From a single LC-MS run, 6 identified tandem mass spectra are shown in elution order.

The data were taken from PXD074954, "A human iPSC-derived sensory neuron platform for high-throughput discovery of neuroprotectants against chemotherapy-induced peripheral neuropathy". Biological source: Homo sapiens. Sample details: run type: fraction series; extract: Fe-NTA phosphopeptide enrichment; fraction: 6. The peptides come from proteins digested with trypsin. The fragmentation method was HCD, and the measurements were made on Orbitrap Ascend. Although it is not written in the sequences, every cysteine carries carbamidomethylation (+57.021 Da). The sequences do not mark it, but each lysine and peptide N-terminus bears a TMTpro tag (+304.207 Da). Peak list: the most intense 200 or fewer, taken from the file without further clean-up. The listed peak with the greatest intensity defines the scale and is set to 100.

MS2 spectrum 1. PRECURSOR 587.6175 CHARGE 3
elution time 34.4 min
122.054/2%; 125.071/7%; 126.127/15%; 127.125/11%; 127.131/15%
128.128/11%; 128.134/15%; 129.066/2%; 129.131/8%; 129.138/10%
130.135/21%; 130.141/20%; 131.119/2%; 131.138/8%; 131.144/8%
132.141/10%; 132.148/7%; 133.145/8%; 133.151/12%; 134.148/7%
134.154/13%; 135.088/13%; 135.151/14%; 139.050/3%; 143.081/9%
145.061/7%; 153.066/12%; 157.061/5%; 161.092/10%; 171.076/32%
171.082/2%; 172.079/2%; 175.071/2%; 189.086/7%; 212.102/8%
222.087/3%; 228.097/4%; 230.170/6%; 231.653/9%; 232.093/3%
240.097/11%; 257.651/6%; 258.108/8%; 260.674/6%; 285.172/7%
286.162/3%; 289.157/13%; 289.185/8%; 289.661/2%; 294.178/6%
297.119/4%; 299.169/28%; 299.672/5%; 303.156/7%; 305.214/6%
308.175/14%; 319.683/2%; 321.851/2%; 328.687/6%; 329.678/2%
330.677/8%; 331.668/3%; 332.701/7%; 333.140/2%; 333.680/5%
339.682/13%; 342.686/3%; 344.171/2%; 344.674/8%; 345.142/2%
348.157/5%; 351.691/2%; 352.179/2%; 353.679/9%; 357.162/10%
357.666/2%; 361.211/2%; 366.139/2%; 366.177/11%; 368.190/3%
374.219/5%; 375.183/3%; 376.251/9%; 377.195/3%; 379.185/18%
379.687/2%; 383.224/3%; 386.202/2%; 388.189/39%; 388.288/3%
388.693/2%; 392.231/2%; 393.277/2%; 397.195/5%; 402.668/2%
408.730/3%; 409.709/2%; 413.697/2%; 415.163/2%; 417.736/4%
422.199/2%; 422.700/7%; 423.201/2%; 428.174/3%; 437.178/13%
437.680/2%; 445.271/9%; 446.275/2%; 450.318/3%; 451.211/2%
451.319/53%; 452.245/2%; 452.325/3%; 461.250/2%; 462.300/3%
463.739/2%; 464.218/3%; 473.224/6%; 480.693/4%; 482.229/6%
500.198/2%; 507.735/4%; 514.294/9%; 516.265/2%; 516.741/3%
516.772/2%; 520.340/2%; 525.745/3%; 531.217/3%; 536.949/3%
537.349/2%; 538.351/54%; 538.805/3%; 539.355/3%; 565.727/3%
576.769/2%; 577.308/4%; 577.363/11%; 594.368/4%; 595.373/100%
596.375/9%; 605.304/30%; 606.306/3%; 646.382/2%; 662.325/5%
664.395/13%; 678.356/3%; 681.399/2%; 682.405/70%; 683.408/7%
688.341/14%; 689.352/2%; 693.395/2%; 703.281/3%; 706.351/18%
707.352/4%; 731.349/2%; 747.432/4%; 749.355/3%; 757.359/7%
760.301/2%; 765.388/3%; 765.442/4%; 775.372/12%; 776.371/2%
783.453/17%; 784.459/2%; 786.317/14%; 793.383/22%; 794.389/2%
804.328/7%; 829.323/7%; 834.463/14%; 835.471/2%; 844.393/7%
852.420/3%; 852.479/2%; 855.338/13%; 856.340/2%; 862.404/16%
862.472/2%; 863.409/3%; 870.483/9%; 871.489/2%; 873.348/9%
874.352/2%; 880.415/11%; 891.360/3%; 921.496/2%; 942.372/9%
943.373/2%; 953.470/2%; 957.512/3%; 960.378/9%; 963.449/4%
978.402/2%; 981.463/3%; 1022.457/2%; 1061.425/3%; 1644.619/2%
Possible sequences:
#1 AS(ph)CTSSTSGSK (confident)
Calculated monoisotopic mass: 1759.8309 Da
Fragment matches: 595.373 = y3 | 682.405 = y4 | 538.351 = y2 | 451.319 = y1 | 171.076 = internal TS-H2O | 605.304 = b3-H3PO4 | 793.383 = b5-H3PO4 | 130.135 = tag reporter | 130.141 = tag reporter | 706.351 = b4-H3PO4 | 783.453 = y5 | 128.134 = tag reporter | 127.131 = tag reporter | 126.127 = tag reporter | 135.151 = tag reporter | 786.317 = b4-H2O | 134.154 = tag reporter | 664.395 = y4-H2O | 133.151 = tag reporter | 127.125 = tag reporter | 577.363 = y3-H2O | 880.415 = b6-H3PO4 | 128.128 = tag reporter | 132.141 = tag reporter | 161.092 = internal TS-CO | 129.138 = tag reporter | 445.271 = b2-H3PO4 | 960.378 = b6-H2O | 596.375 = y3 iso1 | 376.251 = b1 | 873.348 = b5-H2O | 870.483 = y6 | 131.138 = tag reporter | 131.144 = tag reporter | 133.145 = tag reporter | 129.131 = tag reporter | 289.185 = y3-H2O 2+ | 132.148 = tag reporter | 804.328 = b4 | 145.061 = internal SG | 683.408 = y4 iso1 | 332.701 = y4-H2O 2+ | 189.086 = internal TS | 134.148 = tag reporter | 305.214 = cleaved tag | 260.674 = y2-H2O 2+ | 157.061 = internal SS-H2O | 765.442 = y5-H2O | 707.352 = b4-H3PO4 iso1 | 383.224 = y5-H2O 2+ | 452.325 = y1 iso1 | 981.463 = b7-H3PO4 | 539.355 = y2 iso1 | 1061.425 = b7-H2O | 957.512 = y7 | 891.360 = b5 | 606.306 = b3-H3PO4 iso1 | 703.281 = b3 | 232.093 = internal SGS | 874.352 = b5-H2O iso1 | 784.459 = y5 iso1 | 852.479 = y6-H2O | 172.079 = internal TS-H2O iso1 | 520.340 = y2-H2O | 392.231 = y5 2+ | 794.389 = b5-H3PO4 iso1 | 175.071 = internal SS | 871.489 = y6 iso1 | 446.275 = b2-H3PO4 iso1 | 333.140 = internal STSG

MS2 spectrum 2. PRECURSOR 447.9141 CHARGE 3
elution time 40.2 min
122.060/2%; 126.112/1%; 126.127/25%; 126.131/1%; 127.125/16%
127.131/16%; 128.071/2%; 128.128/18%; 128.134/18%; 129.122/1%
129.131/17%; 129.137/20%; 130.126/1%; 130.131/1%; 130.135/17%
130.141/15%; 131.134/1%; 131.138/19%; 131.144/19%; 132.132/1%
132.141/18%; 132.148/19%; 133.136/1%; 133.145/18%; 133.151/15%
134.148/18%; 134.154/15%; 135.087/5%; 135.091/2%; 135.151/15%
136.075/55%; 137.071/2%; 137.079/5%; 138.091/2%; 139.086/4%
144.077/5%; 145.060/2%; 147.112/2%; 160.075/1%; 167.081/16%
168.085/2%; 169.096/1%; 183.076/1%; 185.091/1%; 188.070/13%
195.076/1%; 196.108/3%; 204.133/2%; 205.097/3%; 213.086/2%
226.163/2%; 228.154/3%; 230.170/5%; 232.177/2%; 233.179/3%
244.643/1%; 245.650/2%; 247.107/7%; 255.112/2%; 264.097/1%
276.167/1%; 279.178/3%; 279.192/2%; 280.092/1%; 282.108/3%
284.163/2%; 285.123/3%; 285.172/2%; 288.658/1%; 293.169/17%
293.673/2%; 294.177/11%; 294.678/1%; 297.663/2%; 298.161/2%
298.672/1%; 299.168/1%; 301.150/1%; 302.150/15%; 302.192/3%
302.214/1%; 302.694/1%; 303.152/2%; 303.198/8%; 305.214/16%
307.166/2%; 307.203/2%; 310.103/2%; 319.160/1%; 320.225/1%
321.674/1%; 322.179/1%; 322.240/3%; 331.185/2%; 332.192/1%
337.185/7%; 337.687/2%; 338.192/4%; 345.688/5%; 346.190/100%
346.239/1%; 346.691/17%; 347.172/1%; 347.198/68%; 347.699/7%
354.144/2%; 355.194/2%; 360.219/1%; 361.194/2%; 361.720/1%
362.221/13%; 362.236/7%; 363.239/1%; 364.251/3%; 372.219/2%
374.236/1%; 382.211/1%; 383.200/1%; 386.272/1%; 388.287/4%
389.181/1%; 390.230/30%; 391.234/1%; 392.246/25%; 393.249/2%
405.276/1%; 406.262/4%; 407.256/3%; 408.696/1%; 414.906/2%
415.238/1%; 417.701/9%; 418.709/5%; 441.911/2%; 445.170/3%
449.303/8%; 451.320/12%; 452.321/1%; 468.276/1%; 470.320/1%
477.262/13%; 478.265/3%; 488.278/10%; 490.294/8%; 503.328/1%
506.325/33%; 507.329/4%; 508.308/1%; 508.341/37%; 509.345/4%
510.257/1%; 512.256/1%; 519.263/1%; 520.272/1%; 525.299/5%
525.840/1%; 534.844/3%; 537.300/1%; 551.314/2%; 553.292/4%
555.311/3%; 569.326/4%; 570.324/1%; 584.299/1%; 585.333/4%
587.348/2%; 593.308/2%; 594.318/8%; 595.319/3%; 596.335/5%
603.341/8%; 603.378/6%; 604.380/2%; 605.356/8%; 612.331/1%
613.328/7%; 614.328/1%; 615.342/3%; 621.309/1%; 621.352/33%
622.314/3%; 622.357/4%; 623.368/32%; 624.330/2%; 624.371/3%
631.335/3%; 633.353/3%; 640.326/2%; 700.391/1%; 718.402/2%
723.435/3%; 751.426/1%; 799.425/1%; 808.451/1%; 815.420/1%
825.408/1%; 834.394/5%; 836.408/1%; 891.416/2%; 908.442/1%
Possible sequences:
#1 NANDDGK (fairly confident)
Calculated monoisotopic mass: 1340.7181 Da
Fragment matches: 508.341 = y2 | 623.368 = y3 | 126.127 = tag reporter | 129.137 = tag reporter | 132.148 = tag reporter | 131.138 = tag reporter | 131.144 = tag reporter | 132.141 = tag reporter | 134.148 = tag reporter | 128.134 = tag reporter | 128.128 = tag reporter | 133.145 = tag reporter | 129.131 = tag reporter | 130.135 = tag reporter | 305.214 = cleaved tag | 127.131 = tag reporter | 127.125 = tag reporter | 135.151 = tag reporter | 133.151 = tag reporter | 134.154 = tag reporter | 130.141 = tag reporter | 451.320 = y1 | 605.356 = y3-H2O | 490.294 = b2 | 834.394 = b5 | 509.345 = y2 iso1 | 624.371 = y3 iso1 | 226.163 = y1 2+ | 891.416 = b6 | 441.911 = precursor-H2O 3+ | 126.131 = tag reporter | 130.131 = tag reporter | 452.321 = y1 iso1 | 131.134 = tag reporter

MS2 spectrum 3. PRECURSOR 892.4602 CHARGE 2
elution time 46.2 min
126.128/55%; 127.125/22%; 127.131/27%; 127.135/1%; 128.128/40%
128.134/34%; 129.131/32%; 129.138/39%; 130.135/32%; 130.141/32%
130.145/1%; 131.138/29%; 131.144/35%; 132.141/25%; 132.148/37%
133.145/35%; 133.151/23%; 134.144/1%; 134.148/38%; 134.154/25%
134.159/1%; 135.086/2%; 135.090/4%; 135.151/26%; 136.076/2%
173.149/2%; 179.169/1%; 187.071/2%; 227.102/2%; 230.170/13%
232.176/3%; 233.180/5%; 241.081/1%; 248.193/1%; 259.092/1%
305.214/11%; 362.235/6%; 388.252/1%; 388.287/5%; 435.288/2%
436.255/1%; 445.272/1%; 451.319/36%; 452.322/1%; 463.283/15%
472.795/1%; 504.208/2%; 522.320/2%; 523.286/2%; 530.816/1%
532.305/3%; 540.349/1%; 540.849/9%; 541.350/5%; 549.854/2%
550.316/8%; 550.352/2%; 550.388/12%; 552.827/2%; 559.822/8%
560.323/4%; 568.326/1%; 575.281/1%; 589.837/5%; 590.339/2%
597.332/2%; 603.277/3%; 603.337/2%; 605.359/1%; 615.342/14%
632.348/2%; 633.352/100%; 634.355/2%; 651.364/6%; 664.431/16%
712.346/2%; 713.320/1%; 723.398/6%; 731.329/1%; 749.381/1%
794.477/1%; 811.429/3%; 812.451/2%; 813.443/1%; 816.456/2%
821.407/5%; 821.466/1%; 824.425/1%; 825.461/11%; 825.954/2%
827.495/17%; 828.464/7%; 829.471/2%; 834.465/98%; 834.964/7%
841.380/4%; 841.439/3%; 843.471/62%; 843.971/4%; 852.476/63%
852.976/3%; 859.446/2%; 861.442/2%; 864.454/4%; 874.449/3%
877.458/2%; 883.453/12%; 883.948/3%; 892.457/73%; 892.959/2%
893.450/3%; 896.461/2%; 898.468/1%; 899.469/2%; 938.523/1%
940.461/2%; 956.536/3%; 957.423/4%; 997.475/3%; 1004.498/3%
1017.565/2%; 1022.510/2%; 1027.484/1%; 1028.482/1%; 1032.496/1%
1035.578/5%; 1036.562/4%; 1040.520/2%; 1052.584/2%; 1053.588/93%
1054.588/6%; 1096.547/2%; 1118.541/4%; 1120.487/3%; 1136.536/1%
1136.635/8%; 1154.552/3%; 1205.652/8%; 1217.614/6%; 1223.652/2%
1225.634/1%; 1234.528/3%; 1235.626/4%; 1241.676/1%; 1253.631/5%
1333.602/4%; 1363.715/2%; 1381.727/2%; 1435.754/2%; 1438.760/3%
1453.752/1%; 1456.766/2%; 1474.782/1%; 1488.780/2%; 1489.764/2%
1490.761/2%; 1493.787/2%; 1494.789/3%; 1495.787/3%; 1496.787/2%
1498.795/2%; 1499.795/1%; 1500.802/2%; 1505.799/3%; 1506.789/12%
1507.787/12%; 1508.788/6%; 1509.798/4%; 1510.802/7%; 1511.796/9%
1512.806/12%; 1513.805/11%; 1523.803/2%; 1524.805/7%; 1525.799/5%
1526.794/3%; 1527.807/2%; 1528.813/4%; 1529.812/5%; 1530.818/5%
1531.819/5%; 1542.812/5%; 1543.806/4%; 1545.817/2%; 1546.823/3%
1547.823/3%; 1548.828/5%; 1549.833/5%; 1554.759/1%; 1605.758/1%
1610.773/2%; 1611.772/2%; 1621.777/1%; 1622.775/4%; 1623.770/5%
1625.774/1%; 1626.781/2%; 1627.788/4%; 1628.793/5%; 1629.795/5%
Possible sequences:
#1 GTST(ph)PEYNVK (confident)
Calculated monoisotopic mass: 1782.9050 Da
Fragment matches: 633.352 = b4-H3PO4 | 1053.588 = y6 | 892.457 = precursor 2+ | 843.471 = precursor-H3PO4 2+ | 126.128 = tag reporter | 128.128 = tag reporter | 129.138 = tag reporter | 134.148 = tag reporter | 132.148 = tag reporter | 451.319 = y1 | 131.144 = tag reporter | 133.145 = tag reporter | 128.134 = tag reporter | 130.135 = tag reporter | 130.141 = tag reporter | 129.131 = tag reporter | 131.138 = tag reporter | 127.131 = tag reporter | 135.151 = tag reporter | 134.154 = tag reporter | 132.141 = tag reporter | 133.151 = tag reporter | 127.125 = tag reporter | 827.495 = y4 | 664.431 = y3 | 463.283 = b2 | 883.453 = precursor-H2O 2+ | 550.388 = y2 | 305.214 = cleaved tag | 550.316 = b3 | 1136.635 = y7-H3PO4 | 362.235 = b1 | 1054.588 = y6 iso1 | 1035.578 = y6-H2O | 1333.602 = b9 | 1036.562 = y6-NH3 | 1235.626 = b9-H3PO4 | 957.423 = b6 | 843.971 = precursor-H3PO4 2+ iso1 | 883.948 = precursor-H2O 2+ iso1 | 532.305 = b3-H2O | 1234.528 = b8 | 956.536 = y5 | 603.277 = internal PEYNV | 1120.487 = b7 | 504.208 = internal PEYN | 859.446 = b6-H3PO4 | 634.355 = b4-H3PO4 iso1 | 435.288 = a2 | 227.102 = internal PE | 892.959 = precursor 2+ iso1 | 1223.652 = y8-H3PO4 | 136.076 = imm(Y) | 1022.510 = b7-H3PO4 | 522.320 = a3 | 938.523 = y5-H2O | 127.135 = tag reporter | 452.322 = y1 iso1 | 713.320 = b4-H2O | 445.272 = b2-H2O | 130.145 = tag reporter | 731.329 = b4 | 134.159 = tag reporter | 134.144 = tag reporter

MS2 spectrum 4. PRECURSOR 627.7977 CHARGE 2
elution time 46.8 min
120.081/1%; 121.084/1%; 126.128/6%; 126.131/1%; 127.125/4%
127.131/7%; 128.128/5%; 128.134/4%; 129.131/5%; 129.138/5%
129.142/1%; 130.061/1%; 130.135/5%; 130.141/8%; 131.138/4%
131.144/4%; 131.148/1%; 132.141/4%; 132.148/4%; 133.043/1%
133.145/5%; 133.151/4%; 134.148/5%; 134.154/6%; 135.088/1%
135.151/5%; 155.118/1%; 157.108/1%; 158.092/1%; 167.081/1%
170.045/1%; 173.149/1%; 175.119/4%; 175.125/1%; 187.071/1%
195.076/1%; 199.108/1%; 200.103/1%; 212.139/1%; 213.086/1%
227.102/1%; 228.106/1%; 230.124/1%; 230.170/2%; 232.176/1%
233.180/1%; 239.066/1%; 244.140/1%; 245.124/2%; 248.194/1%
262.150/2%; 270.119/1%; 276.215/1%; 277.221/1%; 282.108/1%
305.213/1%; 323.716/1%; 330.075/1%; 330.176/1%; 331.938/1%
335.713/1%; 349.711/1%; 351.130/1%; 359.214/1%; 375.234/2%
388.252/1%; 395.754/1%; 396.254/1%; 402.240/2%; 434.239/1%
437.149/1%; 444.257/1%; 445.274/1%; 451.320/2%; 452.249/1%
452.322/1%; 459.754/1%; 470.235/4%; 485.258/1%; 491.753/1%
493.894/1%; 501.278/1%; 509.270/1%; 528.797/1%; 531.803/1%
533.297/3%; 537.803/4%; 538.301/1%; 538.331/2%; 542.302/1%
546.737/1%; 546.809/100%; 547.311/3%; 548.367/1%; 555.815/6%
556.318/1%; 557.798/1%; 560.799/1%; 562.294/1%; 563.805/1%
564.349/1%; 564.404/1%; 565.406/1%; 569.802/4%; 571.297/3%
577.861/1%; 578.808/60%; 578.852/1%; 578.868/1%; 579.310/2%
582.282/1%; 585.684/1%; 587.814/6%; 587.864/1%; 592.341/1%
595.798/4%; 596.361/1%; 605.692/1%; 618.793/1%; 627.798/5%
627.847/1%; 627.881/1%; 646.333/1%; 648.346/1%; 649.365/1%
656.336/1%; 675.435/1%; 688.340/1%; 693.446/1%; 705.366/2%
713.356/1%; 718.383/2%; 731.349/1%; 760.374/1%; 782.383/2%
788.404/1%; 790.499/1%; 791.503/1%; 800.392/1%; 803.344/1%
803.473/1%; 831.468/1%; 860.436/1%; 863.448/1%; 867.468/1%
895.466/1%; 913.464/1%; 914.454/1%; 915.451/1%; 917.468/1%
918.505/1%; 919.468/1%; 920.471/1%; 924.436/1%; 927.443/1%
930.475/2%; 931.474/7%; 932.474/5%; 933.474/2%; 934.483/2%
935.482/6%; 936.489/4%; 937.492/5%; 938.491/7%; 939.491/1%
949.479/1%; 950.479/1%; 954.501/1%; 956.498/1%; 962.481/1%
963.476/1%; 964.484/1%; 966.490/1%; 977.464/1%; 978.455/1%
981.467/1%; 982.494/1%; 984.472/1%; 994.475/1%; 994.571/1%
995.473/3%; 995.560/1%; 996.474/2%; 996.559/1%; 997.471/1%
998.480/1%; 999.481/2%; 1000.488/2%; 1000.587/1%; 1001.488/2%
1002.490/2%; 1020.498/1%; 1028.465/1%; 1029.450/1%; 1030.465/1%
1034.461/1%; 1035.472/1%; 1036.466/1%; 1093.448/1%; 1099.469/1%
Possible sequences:
#1 M(ox)GFGS(ph)ISR (confident)
Calculated monoisotopic mass: 1253.5800 Da
Fragment matches: 578.808 = precursor-H3PO4 2+ | 130.141 = tag reporter | 127.131 = tag reporter | 126.128 = tag reporter | 134.154 = tag reporter | 135.151 = tag reporter | 130.135 = tag reporter | 129.138 = tag reporter | 134.148 = tag reporter | 627.798 = precursor 2+ | 129.131 = tag reporter | 133.145 = tag reporter | 128.128 = tag reporter | 133.151 = tag reporter | 131.144 = tag reporter | 132.141 = tag reporter | 175.119 = y1 | 595.798 = precursor-CH4SO 2+ | 128.134 = tag reporter | 131.138 = tag reporter | 132.148 = tag reporter | 127.125 = tag reporter | 705.366 = y7-H3PO4 | 579.310 = precursor-H3PO4 2+ iso1 | 375.234 = y3 | 262.150 = y2 | 782.383 = b5-H3PO4 | 245.124 = y2-NH3 | 120.081 = imm(F) | 895.466 = b6-H3PO4 | 158.092 = y1-NH3 | 656.336 = b3 | 305.213 = cleaved tag | 592.341 = b3-CH4SO | 501.278 = y5-H3PO4 | 982.494 = b7-H3PO4 | 648.346 = y6-H3PO4 | 452.249 = b1 | 445.274 = b2-CH4SO | 618.793 = precursor-H2O 2+ | 509.270 = b2 | 649.365 = b4-CH4SO | 713.356 = b4 | 444.257 = y4-H3PO4 | 126.131 = tag reporter | 131.148 = tag reporter | 129.142 = tag reporter | 244.140 = y2-H2O | 803.344 = y7 | 157.108 = y1-H2O | 121.084 = imm(F) iso1

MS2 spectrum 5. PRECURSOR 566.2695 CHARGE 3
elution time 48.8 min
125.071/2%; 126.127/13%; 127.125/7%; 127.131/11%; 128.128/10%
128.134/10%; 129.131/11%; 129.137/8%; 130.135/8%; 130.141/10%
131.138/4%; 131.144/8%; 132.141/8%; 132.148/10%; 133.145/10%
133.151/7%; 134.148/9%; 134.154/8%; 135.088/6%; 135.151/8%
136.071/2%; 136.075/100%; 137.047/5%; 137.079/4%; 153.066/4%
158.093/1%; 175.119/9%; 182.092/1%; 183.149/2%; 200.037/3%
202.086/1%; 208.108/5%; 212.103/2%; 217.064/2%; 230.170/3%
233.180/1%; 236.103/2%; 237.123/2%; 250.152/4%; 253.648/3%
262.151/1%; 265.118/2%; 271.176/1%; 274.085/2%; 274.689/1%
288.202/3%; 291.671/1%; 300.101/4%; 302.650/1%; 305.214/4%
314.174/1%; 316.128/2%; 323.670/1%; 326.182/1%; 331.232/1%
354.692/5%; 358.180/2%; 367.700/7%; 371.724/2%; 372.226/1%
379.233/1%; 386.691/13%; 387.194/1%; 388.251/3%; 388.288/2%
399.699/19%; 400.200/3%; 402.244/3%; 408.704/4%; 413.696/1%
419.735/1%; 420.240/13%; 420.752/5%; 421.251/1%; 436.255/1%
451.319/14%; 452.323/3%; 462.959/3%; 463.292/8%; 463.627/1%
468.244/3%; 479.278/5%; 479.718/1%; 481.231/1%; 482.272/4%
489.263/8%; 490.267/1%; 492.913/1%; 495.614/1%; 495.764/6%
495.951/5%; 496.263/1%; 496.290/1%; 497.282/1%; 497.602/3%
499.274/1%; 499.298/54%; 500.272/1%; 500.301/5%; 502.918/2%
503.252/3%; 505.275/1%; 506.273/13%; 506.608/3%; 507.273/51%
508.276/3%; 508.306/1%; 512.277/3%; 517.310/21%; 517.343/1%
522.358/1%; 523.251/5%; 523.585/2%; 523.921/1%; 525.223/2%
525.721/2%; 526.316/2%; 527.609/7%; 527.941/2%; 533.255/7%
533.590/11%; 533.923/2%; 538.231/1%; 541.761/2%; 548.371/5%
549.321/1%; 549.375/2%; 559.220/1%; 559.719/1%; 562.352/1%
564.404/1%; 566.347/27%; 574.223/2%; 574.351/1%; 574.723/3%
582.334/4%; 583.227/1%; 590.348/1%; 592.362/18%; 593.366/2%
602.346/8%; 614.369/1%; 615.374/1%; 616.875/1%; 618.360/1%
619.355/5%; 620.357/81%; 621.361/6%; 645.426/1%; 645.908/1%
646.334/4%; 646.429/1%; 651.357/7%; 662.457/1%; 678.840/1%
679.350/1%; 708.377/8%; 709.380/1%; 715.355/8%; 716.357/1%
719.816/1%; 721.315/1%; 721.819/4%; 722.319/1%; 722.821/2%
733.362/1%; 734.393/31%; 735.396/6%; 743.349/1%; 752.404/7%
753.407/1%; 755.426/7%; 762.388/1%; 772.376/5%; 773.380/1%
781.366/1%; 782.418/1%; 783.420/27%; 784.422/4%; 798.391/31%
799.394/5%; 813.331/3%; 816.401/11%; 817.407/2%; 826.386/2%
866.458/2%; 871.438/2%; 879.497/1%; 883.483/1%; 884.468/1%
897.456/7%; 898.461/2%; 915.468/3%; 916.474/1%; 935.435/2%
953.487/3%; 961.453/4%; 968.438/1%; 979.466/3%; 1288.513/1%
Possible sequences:
#1 DSLYTS(ph)M(ox)PNLR (confident)
Calculated monoisotopic mass: 1695.7864 Da
Fragment matches: 136.075 = imm(Y) | 620.357 = b3 | 499.298 = y4 | 507.273 = b2 | 783.420 = b4 | 592.362 = a3 | 420.240 = b1 | 126.127 = tag reporter | 816.401 = y7-H3PO4 | 129.131 = tag reporter | 127.131 = tag reporter | 128.128 = tag reporter | 130.141 = tag reporter | 128.134 = tag reporter | 133.145 = tag reporter | 132.148 = tag reporter | 175.119 = y1 | 134.148 = tag reporter | 132.141 = tag reporter | 135.151 = tag reporter | 602.346 = b3-H2O | 129.137 = tag reporter | 715.355 = y6-H3PO4 | 489.263 = b2-H2O | 131.144 = tag reporter | 130.135 = tag reporter | 134.154 = tag reporter | 127.125 = tag reporter | 755.426 = a4 | 133.151 = tag reporter | 621.361 = b3 iso1 | 479.278 = a2 | 500.301 = y4 iso1 | 131.138 = tag reporter | 482.272 = y4-NH3 | 582.334 = y5-CH4SO | 137.079 = imm(Y) iso1 | 305.214 = cleaved tag | 784.422 = b4 iso1 | 646.334 = y5 | 408.704 = y7-H3PO4 2+ | 250.152 = y4 2+ | 288.202 = y2 | 508.276 = b2 iso1 | 979.466 = y8-H3PO4 | 402.244 = y3 | 953.487 = b6-H3PO4 | 813.331 = y6 | 212.103 = internal PN | 866.458 = b5-H2O | 817.407 = y7-H3PO4 iso1 | 237.123 = internal YT-CO | 358.180 = y6-H3PO4 2+ | 593.366 = a3 iso1 | 265.118 = internal YT | 291.671 = y5-CH4SO 2+ | 884.468 = b5 | 716.357 = y6-H3PO4 iso1 | 158.093 = y1-NH3 | 323.670 = y5 2+ | 271.176 = y2-NH3 | 490.267 = b2-H2O iso1

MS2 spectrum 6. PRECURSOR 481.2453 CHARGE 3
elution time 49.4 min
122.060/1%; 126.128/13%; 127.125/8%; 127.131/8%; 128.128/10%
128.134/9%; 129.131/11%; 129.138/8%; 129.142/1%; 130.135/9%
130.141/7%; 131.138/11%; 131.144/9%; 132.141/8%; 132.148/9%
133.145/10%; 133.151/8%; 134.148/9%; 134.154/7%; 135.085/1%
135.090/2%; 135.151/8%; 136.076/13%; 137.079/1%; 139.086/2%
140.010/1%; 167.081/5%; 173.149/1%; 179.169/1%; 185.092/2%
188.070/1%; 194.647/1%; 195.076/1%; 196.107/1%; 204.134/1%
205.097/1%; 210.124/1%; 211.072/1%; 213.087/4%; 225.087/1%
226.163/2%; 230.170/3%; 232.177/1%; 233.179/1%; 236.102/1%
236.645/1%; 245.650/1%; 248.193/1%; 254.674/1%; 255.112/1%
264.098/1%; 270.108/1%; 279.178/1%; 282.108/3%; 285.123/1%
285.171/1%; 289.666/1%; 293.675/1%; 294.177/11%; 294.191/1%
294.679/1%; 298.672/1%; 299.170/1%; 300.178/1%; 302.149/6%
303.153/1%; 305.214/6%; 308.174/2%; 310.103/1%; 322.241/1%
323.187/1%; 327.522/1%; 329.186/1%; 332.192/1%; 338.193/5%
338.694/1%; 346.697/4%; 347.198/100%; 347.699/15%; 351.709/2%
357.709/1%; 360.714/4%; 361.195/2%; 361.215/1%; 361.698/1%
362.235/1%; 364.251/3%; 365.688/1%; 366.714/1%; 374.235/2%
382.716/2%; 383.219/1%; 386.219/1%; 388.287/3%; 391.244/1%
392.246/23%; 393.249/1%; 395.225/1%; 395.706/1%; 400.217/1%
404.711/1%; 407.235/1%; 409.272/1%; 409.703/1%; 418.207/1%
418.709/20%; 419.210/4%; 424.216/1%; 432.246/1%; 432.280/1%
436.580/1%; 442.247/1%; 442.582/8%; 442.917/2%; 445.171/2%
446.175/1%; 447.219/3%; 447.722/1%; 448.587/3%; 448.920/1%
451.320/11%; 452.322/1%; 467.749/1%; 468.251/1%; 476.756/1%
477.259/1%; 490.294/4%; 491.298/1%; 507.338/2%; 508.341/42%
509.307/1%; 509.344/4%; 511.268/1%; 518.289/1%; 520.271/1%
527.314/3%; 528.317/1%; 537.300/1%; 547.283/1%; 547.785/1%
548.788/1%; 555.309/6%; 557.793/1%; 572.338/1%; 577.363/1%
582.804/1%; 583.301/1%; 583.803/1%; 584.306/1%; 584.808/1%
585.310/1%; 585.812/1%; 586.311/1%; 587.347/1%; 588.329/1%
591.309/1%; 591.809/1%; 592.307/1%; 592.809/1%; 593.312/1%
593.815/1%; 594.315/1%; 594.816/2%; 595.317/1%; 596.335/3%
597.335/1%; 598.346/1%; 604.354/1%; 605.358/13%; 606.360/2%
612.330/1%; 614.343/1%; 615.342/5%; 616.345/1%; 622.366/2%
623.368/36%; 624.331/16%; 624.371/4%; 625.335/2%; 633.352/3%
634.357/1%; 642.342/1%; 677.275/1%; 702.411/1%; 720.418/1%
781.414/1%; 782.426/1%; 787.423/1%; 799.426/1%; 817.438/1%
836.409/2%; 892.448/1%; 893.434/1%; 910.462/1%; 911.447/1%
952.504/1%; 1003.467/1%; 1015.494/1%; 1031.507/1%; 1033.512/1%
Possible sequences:
#1 SYS(ph)PDGK (confident)
Calculated monoisotopic mass: 1440.7147 Da
Fragment matches: 508.341 = y2 | 623.368 = y3 | 392.246 = b1 | 624.331 = b3-H3PO4 | 605.358 = y3-H2O | 126.128 = tag reporter | 136.076 = imm(Y) | 451.320 = y1 | 131.138 = tag reporter | 129.131 = tag reporter | 128.128 = tag reporter | 133.145 = tag reporter | 131.144 = tag reporter | 130.135 = tag reporter | 132.148 = tag reporter | 134.148 = tag reporter | 128.134 = tag reporter | 135.151 = tag reporter | 129.138 = tag reporter | 132.141 = tag reporter | 127.125 = tag reporter | 133.151 = tag reporter | 127.131 = tag reporter | 130.141 = tag reporter | 134.154 = tag reporter | 305.214 = cleaved tag | 555.309 = b2 | 213.087 = internal PD | 624.371 = y3 iso1 | 509.344 = y2 iso1 | 360.714 = y4 2+ | 448.587 = precursor-H3PO4 3+ | 364.251 = a1 | 527.314 = a2 | 836.409 = b5-H3PO4 | 185.092 = internal PD-CO | 625.335 = b3-H3PO4 iso1 | 226.163 = y1 2+ | 351.709 = y4-H2O 2+ | 606.360 = y3-H2O iso1 | 393.249 = b1 iso1 | 452.322 = y1 iso1 | 476.756 = y6-H3PO4 2+ | 361.215 = y4 2+ iso1 | 702.411 = y4-H2O | 537.300 = b2-H2O | 254.674 = y2 2+ | 395.225 = y5-H3PO4 2+ | 720.418 = y4 | 893.434 = b6-H3PO4 | 270.108 = internal PDG | 448.920 = precursor-H3PO4 3+ iso1 | 137.079 = imm(Y) iso1 | 952.504 = y6-H3PO4 | 129.142 = tag reporter | 477.259 = y6-H3PO4 2+ iso1 | 528.317 = a2 iso1